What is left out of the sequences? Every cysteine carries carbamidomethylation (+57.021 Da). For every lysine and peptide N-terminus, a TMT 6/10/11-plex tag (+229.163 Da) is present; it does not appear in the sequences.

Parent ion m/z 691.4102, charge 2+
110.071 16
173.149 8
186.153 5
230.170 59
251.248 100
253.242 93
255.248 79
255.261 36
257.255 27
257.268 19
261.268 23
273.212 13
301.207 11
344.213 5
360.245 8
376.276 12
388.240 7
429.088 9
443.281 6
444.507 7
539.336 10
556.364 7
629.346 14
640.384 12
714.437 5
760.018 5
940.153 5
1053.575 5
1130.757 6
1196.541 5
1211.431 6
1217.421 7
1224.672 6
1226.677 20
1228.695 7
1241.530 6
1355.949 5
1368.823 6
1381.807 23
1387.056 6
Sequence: ASGPSLTYK (0.90)
PTMs: only the fixed ones | Theoretical neutral mass: 1380.8019 Da | Error: +2.9 ppm | Share of listed intensity explained: 24% | Protein match: DELTA-stichotoxin-Hmg2b-like (A0A3Q2CMT3) | Protein positions: 138-146 | Organism: Cyprinodon variegatus | Precursor neutral mass: 1380.806 Da | Order not shown by the fragments: G3-S5
Peaks accounted for: 376.276 = y1, 539.336 = y2, 640.384 = y3, 301.207 = b1, 388.240 = b2, 629.346 = b5, 273.212 = a1, 360.245 = a2, 1381.807 = p, 230.170 = cleaved tag

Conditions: The sample material stems from Cyprinodon variegatus. Sample conditions: run type: fraction series; material: liver; sex: male; TMT mix: 5 ethinyl estradiol 100 ng/L pools and 5 solvent control (DMSO) pools; time: 7 days exposure. Digestion was done with trypsin. Instrument = LTQ Orbitrap Elite.